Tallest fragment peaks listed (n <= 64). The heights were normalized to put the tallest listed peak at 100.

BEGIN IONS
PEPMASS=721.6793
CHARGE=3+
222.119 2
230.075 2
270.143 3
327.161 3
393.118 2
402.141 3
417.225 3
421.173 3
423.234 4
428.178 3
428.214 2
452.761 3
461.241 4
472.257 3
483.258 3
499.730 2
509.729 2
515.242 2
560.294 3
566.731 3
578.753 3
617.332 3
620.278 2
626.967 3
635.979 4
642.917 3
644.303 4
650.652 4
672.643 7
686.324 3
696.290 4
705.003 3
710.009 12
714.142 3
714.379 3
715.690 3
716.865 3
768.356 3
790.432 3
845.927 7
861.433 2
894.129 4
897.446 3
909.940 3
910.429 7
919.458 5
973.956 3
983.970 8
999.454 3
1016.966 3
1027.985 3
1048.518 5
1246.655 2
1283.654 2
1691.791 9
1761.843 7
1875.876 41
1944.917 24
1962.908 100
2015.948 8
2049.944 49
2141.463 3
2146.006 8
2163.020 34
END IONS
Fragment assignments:
461.24 y4
560.29 y5
919.46 y8
1283.65 y11
1761.84 y15
909.94 y16++
1875.88 y17
1962.91 y18
2049.94 y19
222.12 y4-H2O++
1944.92 y18-H2O
1016.97 y19-NH3++
270.14 b3-H2O
327.16 b4-H2O
999.45 b10-H2O
2163.02 p
515.24 int(MFHV)
Top candidate: LSSGGAEMFHVQEMVVGQEK (90%)
Chemical formula: C92H147N25O31S2
Monoisotopic mass: 2162.0136 Da
Precursor error: +1.1 ppm
Bond coverage: 9 of 19
Observed mass: 2162.016 Da

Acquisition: The origin of the sample is Homo sapiens. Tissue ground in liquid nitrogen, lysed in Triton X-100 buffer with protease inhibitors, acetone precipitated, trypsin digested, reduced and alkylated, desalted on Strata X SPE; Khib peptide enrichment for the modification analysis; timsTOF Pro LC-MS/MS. The digestion used trypsin. MS instrument: timsTOF Pro. Fragments with a clear isotope pattern were recalculated as singly charged ions.